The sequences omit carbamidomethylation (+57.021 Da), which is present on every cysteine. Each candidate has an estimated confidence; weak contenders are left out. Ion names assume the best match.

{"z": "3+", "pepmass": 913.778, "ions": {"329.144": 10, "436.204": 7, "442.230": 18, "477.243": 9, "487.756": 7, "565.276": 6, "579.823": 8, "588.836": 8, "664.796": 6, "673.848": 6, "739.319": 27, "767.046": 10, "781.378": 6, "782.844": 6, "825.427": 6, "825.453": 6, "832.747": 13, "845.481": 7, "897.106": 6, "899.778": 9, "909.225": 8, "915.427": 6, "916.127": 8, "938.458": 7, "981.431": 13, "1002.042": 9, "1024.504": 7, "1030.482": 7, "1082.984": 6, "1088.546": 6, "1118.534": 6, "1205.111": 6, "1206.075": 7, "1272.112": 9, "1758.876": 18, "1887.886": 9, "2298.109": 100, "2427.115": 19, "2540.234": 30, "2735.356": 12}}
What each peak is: 739.32 y6; 981.43 y8; 2298.11 y19; 2427.12 y20; 2540.23 y21; 442.23 b4; 579.82 b10^2; 1758.88 b15; 1887.89 b16; 782.84 y13-NH3^2
Proposed peptides:
#1 AQLEPLQQHLQESQQEISSMQMR	90%
Intensity explained: 52% | Species: Mus musculus | Order not shown by the fragments: A1-Q2, P5-L10, Q11-Q15, S18-R23

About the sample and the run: Sampled organism(s): Mus musculus. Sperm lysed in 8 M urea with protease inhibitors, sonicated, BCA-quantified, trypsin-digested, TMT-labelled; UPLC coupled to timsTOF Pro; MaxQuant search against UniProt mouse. The sample: material: sperm from caudal epididymis; time: 8 weeks old; multiplexed genotypes: Tmem232 knockout and wild type. Protease for the digest: trypsin. Analysis was carried out on timsTOF Pro. Note that fragments of known charge are reported as if singly charged.